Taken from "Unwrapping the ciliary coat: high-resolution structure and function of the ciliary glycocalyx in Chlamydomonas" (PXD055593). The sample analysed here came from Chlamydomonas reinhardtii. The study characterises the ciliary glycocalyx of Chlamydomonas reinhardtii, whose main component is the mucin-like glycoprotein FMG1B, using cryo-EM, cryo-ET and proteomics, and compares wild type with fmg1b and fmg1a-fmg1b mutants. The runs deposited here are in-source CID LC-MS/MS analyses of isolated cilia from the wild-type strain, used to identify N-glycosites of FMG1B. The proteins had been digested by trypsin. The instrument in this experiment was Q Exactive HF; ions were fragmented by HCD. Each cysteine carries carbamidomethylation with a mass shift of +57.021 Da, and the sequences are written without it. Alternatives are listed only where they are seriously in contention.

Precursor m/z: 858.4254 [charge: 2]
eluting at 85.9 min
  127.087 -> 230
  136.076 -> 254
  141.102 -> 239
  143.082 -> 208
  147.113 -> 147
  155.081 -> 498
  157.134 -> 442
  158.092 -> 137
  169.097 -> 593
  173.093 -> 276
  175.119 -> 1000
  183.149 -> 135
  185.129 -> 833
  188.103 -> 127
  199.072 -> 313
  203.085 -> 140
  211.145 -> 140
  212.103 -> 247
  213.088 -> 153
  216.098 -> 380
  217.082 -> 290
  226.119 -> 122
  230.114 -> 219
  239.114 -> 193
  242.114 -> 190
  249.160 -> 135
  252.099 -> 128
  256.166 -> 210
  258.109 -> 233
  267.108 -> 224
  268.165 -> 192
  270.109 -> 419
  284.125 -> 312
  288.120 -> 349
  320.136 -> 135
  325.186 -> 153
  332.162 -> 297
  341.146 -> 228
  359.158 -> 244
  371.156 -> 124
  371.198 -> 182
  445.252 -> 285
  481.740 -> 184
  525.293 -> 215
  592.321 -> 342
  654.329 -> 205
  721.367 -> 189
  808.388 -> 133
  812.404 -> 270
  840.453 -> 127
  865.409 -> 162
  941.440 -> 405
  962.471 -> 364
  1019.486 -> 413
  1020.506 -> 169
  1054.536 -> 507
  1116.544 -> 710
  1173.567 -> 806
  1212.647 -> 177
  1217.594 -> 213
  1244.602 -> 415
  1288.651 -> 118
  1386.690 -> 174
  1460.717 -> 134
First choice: LAADTAGPGPGSEFGGGVR
Certainty: 0.99
Modified residues: none; Elemental formula: C73H114N22O26; Calculated mass: 1714.8275 Da; Precursor mass error: +5.1 ppm; Protein: Flagellar associated protein (CHLRE_06g297200v5, A0A2K3DQN7); Measured neutral mass: 1714.836 Da; Residues the ladder does not order: L1-A2, D4-T5, G15-V18
Matched peaks:
157.134  a2
158.092  y1-NH3
175.119  y1
185.129  b2
212.103  int. GPG
226.119  int. AGP
230.114  int. TAG
242.114  int. PGS
256.166  b3
258.109  int. AAD
270.109  int. ADT-H2O
288.120  int. ADT
359.158  int. AADT
371.156  int. PGSE
445.252  y5
481.740  y10++
592.321  y6
721.367  y7
808.388  y8
865.409  y9
962.471  y10
1019.486  y11
1116.544  y12
1173.567  y13
1244.602  y14
Apparently also in the isolation window: NTDPAYLESAEAAAHR, charge 2, m/z 858.41; its peaks: b2 216.098, y5 525.293, y6 654.329, y8 812.404, y9 941.440, y11 1217.594